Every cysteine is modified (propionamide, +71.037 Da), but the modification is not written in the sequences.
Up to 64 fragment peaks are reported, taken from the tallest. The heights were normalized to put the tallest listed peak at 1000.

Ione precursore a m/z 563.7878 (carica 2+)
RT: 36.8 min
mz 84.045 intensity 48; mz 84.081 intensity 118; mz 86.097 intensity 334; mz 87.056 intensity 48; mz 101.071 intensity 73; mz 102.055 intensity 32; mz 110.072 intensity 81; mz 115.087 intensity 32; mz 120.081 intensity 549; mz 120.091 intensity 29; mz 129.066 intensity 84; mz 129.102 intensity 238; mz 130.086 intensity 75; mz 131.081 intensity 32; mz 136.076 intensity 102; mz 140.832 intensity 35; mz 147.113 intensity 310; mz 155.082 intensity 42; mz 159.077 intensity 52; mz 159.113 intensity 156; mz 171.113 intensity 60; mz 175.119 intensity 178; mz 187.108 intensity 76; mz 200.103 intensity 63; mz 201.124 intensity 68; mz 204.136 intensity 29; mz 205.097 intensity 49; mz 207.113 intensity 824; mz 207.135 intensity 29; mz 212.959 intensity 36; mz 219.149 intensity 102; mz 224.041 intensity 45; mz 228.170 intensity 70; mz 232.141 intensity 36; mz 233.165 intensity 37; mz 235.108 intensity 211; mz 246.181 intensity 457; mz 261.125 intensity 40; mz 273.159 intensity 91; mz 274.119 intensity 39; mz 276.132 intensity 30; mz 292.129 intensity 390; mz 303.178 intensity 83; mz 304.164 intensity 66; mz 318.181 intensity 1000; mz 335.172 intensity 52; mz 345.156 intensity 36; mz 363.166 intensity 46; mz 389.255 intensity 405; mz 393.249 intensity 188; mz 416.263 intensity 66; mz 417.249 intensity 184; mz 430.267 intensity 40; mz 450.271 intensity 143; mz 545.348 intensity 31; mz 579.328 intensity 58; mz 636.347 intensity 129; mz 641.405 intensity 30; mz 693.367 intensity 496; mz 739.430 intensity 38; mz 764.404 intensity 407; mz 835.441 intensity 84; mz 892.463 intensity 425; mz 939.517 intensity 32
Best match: SFGAAGGYIAGR 99%
Modified residues: none
Calculated mass: 1125.5567 Da
Precursor error: +3.8 ppm
Source protein: Serine palmitoyltransferase long chain base subunit 3 (SPTLC3, A0ABI0NZP2)
Position in protein: 369-380
Species: Bos taurus
Observed mass: 1125.561 Da
Order not fixed by the main ion series: S1-F2
Marked peaks:
mz 84.045 intensity 48 (?); mz 84.081 intensity 118 (?); mz 86.097 intensity 334 (L/I immonium); mz 87.056 intensity 48 (?); mz 101.071 intensity 73 (int GA-28); mz 102.055 intensity 32 (?); mz 110.072 intensity 81 (?); mz 115.087 intensity 32 (?); mz 120.081 intensity 549 (F immonium); mz 120.091 intensity 29 (?); mz 129.066 intensity 84 (int GA); mz 129.102 intensity 238 (?); mz 130.086 intensity 75 (?); mz 131.081 intensity 32 (?); mz 136.076 intensity 102 (Y immonium); mz 140.832 intensity 35 (?); mz 147.113 intensity 310 (?); mz 155.082 intensity 42 (?); mz 159.077 intensity 52 (?); mz 159.113 intensity 156 (?); mz 171.113 intensity 60 (?); mz 175.119 intensity 178 (y1); mz 187.108 intensity 76 (?); mz 200.103 intensity 63 (int GAA); mz 201.124 intensity 68 (?); mz 204.136 intensity 29 (?); mz 205.097 intensity 49 (int FG); mz 207.113 intensity 824 (a2); mz 207.135 intensity 29 (?); mz 212.959 intensity 36 (?); mz 219.149 intensity 102 (?); mz 224.041 intensity 45 (?); mz 228.170 intensity 70 (?); mz 232.141 intensity 36 (y2); mz 233.165 intensity 37 (?); mz 235.108 intensity 211 (b2); mz 246.181 intensity 457 (?); mz 261.125 intensity 40 (?); mz 273.159 intensity 91 (?); mz 274.119 intensity 39 (b3-18); mz 276.132 intensity 30 (int FGA); mz 292.129 intensity 390 (b3); mz 303.178 intensity 83 (y3); mz 304.164 intensity 66 (?); mz 318.181 intensity 1000 (?); mz 335.172 intensity 52 (a4); mz 345.156 intensity 36 (b4-18); mz 363.166 intensity 46 (b4); mz 389.255 intensity 405 (?); mz 393.249 intensity 188 (?); mz 416.263 intensity 66 (y4); mz 417.249 intensity 184 (?); mz 430.267 intensity 40 (?); mz 450.271 intensity 143 (?); mz 545.348 intensity 31 (?); mz 579.328 intensity 58 (y5); mz 636.347 intensity 129 (y6); mz 641.405 intensity 30 (?); mz 693.367 intensity 496 (y7); mz 739.430 intensity 38 (?); mz 764.404 intensity 407 (y8); mz 835.441 intensity 84 (y9); mz 892.463 intensity 425 (y10); mz 939.517 intensity 32 (?)

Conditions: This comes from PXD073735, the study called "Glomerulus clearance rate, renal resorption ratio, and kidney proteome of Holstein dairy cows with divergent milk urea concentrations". Species sampled: Bos taurus. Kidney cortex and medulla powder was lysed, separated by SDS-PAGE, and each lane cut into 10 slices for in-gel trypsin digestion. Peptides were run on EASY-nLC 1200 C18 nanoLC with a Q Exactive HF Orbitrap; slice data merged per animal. The sample: strain: German Holstein; material: kidney cortex and medulla; medium: total mixed ration, 15% crude protein. Protease: trypsin. Source instrument: Q Exactive HF.